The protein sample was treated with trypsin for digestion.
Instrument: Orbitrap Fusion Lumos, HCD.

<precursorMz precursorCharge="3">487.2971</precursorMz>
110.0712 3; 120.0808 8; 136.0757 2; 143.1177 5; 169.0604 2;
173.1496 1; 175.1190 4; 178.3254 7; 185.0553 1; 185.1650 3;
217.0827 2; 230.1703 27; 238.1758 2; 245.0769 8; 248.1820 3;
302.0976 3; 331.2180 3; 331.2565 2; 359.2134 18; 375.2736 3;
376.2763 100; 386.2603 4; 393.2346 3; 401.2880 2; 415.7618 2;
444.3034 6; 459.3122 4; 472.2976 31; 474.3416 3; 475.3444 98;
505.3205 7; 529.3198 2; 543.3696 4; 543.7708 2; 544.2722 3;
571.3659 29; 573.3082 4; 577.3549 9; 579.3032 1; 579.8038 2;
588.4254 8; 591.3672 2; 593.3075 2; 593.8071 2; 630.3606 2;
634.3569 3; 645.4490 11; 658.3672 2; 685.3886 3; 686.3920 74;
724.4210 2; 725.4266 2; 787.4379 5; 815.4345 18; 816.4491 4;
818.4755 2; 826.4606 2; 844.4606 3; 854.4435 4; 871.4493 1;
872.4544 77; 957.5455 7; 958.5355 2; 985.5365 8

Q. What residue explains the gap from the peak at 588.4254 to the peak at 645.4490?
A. The gap amounts to 57.0236; the matching residue is glycine (G) at residue mass 57.0215.

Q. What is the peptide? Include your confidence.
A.
#1 [+229.1629]-ELVDEGLVK[+229.1629]: secure

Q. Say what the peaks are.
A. 217.0827 is int. DE-CO | 230.1703 is intact tag | 238.1758 is y2^2+ | 245.0769 is int. DE | 302.0976 is int. DEG | 331.2180 is a1 | 359.2134 is b1 | 376.2763 is y1 | 444.3034 is a2 | 472.2976 is b2 | 475.3444 is y2 | 543.3696 is a3 | 571.3659 is b3 | 588.4254 is y3 | 645.4490 is y4 | 686.3920 is b4 | 787.4379 is a5 | 815.4345 is b5 | 844.4606 is a6 | 854.4435 is b6-H2O | 872.4544 is b6 | 957.5455 is a7 | 985.5365 is b7

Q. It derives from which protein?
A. Aldo-keto reductase family 1 member B10 (AKR1B10, O60218), residues 147 to 155 (not unique: other genes encoding it, 2).